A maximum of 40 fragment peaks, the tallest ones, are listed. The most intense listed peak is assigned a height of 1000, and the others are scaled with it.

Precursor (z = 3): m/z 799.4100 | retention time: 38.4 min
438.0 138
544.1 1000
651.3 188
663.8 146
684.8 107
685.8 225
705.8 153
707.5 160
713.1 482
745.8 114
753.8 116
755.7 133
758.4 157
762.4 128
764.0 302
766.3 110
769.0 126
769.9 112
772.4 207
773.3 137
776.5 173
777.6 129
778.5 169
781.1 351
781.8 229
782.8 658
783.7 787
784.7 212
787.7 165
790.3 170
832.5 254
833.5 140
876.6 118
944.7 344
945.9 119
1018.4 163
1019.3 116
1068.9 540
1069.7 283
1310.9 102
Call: LFTFHADIC(+47.98)TLPDTEKQIKK, 0.85
Mass error: -0.5 ppm | Protein match: Albumin (ALB, P02769) | Protein's organism: Bos taurus
Identified fragments: 438.0 [y7^2] | 544.1 [y9^2] | 651.3 [y11^2] | 713.1 [y18^3] | 782.8 [y13^2] | 832.5 [b7] | 833.5 [b7 M+1] | 944.7 [y16^2] | 1018.4 [y17^2] | 1068.9 [y18^2]

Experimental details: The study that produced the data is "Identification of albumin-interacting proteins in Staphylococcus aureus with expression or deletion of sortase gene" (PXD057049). The sample was taken from Staphylococcus aureus. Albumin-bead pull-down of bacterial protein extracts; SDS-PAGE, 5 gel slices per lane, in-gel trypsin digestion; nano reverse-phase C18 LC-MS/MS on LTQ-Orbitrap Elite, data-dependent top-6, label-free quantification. Recorded for this sample: genotype: wild type; treatment: albumin bait; extract: albumin pull-down. The peptides come from proteins digested with trypsin. Measured on LTQ Orbitrap Elite (CID). The fragment scans are low resolution (about ±0.5 m/z).